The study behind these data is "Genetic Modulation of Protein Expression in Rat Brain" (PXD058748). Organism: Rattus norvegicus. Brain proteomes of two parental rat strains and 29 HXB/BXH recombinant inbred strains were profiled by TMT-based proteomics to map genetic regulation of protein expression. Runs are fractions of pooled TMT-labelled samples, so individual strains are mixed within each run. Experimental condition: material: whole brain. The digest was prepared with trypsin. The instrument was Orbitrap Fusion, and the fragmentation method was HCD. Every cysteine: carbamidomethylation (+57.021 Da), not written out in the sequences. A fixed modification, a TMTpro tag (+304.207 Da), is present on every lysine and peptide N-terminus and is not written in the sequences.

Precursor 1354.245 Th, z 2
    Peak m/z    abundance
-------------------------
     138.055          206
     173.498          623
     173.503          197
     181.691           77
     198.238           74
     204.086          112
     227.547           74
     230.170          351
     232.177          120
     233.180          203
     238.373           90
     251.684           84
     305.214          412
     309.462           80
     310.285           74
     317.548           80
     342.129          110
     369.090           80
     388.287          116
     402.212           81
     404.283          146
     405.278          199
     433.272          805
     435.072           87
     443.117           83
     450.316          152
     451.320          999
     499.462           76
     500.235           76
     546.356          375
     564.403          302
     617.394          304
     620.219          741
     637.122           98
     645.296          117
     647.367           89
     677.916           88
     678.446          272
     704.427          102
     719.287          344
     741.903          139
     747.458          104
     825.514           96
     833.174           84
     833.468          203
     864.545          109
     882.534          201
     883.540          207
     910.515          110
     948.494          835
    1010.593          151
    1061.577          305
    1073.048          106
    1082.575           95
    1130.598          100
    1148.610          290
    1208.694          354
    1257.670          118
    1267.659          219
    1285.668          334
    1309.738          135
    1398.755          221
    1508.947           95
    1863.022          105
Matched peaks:
y1+: 451.320
y2+: 564.403
y3+: 678.446
y4+: 825.514
y5+: 882.534
y6+: 1010.593
y8+: 1208.694
y9+: 1309.738
b1+: 433.272
b2+: 546.356
b3+: 617.394
b4+: 704.427
b5+: 833.468
b6+: 948.494
b7+: 1061.577
b8+: 1148.610
b9+: 1285.668
b10+: 1398.755
b8-H2O+: 1130.598
b9-H2O+: 1267.659
a1+: 405.278
a9+: 1257.670
internal-PTQGFN: 645.296
intact tag: 305.214
y5+ isotope: 883.540
Proposed peptide: QLASEDISHITPTQGFNIK (prob. 99%)
Modified residues: only the fixed ones; Elemental formula: C108[13C]14H197N27[15N]4O37; Matched intensity: 57%; Bond coverage: 17 of 18; Source protein: ADP-ribosylation factor-like protein 3 (Arl3, P37996); Location: 36-54; Protein's organism: Rattus norvegicus; Neutral mass: 2706.475 Da; Residues whose order the peaks leave open: P12-T13